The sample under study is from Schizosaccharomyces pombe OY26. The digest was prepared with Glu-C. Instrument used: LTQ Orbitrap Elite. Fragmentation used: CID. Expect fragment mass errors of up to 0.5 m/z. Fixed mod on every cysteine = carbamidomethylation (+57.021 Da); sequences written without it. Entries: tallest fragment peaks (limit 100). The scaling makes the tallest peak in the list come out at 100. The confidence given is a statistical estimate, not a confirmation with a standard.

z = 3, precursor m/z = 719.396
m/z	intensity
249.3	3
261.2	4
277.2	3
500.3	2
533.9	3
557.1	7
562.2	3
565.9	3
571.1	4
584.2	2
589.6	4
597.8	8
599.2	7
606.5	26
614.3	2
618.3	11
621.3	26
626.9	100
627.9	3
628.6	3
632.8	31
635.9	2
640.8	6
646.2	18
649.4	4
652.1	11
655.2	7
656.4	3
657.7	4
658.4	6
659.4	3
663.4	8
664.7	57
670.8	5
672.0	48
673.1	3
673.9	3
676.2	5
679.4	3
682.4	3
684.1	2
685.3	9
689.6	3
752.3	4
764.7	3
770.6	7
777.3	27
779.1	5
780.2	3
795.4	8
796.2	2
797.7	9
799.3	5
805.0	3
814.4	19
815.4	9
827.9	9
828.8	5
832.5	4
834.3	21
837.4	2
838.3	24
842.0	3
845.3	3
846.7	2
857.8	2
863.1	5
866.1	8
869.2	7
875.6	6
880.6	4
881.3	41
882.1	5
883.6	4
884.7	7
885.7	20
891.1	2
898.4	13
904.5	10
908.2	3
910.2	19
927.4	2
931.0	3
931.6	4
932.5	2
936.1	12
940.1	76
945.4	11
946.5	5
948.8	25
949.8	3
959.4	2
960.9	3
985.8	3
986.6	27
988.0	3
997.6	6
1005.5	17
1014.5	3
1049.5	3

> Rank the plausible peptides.
#1 AGSIKKNSNVLVMPINQTLE, very high, 99%

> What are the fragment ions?
- y2, 261.2
- b12²⁺, 606.5
- b18³⁺, 632.8
- b13²⁺, 672.0
- b15²⁺, 777.3
- y7, 814.4
- y7 iso1, 815.4
- b16²⁺, 834.3
- b17²⁺, 898.4
- y8, 945.4
- y8 iso1, 946.5
- b18²⁺, 948.8
- b19²⁺ or y18-H2O²⁺, 1005.5

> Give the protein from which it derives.
Eukaryotic peptide chain release factor GTP-binding subunit (sup35, O74718), residues 490 to 509.